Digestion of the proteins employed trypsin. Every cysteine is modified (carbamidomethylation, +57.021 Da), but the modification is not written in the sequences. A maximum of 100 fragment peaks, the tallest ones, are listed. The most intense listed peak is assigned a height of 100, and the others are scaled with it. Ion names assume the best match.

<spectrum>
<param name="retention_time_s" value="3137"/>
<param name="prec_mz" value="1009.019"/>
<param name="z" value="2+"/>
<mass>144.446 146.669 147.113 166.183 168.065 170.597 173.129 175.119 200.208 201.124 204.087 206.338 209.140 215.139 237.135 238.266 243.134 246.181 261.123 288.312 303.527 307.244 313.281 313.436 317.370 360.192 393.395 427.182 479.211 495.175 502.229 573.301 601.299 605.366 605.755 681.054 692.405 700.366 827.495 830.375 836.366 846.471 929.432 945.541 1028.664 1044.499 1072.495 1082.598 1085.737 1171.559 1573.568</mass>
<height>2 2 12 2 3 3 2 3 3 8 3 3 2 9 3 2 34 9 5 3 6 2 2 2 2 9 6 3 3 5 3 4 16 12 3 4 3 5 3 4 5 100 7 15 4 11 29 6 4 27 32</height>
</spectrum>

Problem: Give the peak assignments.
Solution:
mz,ion
147.113,y1
246.181,y2
605.366,y5
846.471,y8
945.541,y9
1082.598,y10
243.134,b2
836.366,b7
1072.495,b9
1171.559,b10
215.139,a2
1044.499,a9
173.129,int(VT-CO)
201.124,int(VT)
209.140,int(VH-CO)
237.135,int(VH)
261.123,int(PY)
360.192,int(PYV)
479.211,int(VTYD)
495.175,int(TYDD)
502.229,int(PGSPY)
601.299,int(PGSPYV)

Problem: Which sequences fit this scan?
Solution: IEVTYDDVHVPGSPYVVK (99%)